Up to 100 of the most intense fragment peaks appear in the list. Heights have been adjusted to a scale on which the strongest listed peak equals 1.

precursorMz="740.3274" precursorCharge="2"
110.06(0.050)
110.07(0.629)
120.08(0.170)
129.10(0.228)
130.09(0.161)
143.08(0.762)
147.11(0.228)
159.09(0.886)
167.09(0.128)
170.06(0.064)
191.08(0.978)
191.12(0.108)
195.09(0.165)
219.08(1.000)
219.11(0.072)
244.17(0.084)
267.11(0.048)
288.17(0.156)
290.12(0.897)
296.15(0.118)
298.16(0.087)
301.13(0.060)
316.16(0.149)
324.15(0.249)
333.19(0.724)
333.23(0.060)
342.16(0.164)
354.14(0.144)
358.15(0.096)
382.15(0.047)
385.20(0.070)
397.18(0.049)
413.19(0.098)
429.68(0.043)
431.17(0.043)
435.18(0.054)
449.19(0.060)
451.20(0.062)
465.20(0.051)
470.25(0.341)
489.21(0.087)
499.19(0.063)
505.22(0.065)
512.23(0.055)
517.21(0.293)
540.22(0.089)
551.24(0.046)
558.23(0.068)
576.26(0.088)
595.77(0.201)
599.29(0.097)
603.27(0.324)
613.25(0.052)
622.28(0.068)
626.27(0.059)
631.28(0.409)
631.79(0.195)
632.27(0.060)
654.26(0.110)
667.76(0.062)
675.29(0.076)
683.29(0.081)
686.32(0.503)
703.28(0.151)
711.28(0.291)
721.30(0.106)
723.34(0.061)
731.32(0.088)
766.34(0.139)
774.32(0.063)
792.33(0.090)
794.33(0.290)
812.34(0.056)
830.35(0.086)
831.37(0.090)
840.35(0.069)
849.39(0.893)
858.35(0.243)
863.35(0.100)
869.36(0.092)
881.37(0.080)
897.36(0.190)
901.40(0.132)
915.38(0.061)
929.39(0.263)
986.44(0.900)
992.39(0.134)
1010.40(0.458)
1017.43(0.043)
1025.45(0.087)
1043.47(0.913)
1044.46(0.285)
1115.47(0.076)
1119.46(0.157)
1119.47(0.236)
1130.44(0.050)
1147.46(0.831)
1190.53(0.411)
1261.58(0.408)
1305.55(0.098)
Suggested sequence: SMAFGHYSEHWK
Est. probability: 99%
Molecular formula: C68H90N18O18S | Error: +0.1 ppm | Backbone bonds with an ion: 10 of 11
Peak identities: 147.11 y1, 333.19 y2, 470.25 y3, 599.29 y4, 686.32 y5, 849.39 y6, 986.44 y7, 1043.47 y8, 1190.53 y9, 595.77 y9^2, 1261.58 y10, 219.08 b2, 290.12 b3, 794.33 b7, 881.37 b8, 1010.40 b9, 1147.46 b10, 129.10 y1-H2O, 130.09 y1-NH3, 316.16 y2-NH3, 831.37 y6-H2O, 1025.45 y8-H2O, 622.28 y10-H2O^2, 613.25 b6-H2O, 863.35 b8-H2O, 992.39 b9-H2O, 191.08 a2, 766.34 a7, 1119.47 a10, 731.32 prec-H2O^2, 167.09 int GH-CO, 191.12 int AF-CO, 195.09 int GH, 219.11 int AF, 267.11 int EH, 296.15 int HW-CO, 301.13 int HY, 324.15 int HW, 342.16 int FGH, 354.14 int SEH, 358.15 int GHY, 413.19 int AFGH, 505.22 int FGHY, 517.21 int HYSE, 540.22 int SEHW, 110.07 H immonium, 120.08 F immonium, 159.09 W immonium

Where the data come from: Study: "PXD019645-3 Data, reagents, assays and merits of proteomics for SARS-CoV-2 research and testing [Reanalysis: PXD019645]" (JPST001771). The sample: material: cells. The enzyme used for digestion was trypsin. MS instrument: Orbitrap Fusion Lumos.